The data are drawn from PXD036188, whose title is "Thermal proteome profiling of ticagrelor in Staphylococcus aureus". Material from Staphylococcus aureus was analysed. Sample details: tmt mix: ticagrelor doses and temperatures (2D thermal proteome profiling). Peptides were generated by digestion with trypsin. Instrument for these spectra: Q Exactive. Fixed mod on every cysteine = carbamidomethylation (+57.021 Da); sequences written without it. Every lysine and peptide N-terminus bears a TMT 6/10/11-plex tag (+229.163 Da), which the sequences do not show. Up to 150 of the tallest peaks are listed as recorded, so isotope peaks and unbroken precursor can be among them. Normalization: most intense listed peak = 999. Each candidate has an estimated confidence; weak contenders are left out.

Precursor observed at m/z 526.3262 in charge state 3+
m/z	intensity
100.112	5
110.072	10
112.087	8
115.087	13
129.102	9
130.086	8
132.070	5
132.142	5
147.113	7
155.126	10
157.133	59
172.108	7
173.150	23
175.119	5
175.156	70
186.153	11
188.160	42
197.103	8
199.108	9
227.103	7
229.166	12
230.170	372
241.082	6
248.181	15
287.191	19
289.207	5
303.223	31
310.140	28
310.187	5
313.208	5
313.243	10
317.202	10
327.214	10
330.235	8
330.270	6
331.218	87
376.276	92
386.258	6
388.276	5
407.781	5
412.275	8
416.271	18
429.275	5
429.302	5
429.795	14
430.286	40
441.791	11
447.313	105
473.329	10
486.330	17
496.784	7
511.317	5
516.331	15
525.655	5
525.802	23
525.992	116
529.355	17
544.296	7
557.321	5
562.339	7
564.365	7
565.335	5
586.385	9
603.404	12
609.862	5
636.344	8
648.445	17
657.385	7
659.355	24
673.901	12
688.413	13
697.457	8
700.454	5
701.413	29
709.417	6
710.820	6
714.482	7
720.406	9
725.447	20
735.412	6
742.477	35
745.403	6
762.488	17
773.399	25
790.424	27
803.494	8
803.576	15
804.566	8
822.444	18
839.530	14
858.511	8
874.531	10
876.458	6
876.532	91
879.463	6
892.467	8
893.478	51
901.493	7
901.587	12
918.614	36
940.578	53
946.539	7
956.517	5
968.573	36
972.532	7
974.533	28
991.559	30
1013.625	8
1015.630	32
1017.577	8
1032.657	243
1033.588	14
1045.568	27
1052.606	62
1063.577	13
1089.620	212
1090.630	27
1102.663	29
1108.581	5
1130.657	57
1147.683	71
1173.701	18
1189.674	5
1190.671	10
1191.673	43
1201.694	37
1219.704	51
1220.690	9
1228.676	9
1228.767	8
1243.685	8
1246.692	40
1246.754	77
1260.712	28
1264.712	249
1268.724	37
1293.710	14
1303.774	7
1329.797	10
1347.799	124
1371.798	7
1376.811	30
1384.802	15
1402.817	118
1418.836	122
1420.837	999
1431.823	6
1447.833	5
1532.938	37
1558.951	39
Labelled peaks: 376.276 = y1 | 447.313 = y2 | 804.566 = y3 | 918.614 = y4 | 1032.657 = y5 | 1147.683 = y6 | 1246.754 = y7 | 331.218 = b1 | 430.286 = b2 | 659.355 = b4 | 773.399 = b5 | 1130.657 = b6 | 1201.694 = b7 | 429.302 = y2-18 | 901.587 = y4-17 | 1015.630 = y5-17 | 565.335 = y6-18^2 | 412.275 = b2-18 | 557.321 = b6-17^2 | 303.223 = a1 | 745.403 = a5 | 1102.663 = a6 | 1173.701 = a7 | 657.385 = int NNKA | 230.170 = tag ion
Interpretation: TVDNNKAK
Probability: 99%
Modifications: only the fixed ones | Chemical formula: C60[13C]12H124N15[15N]3O20 | Calculated monoisotopic mass: 1575.9553 Da | Share of listed intensity explained: 27% | Bond coverage: 7 of 7 | Observed mass: 1575.957 Da | Order taken from the database: none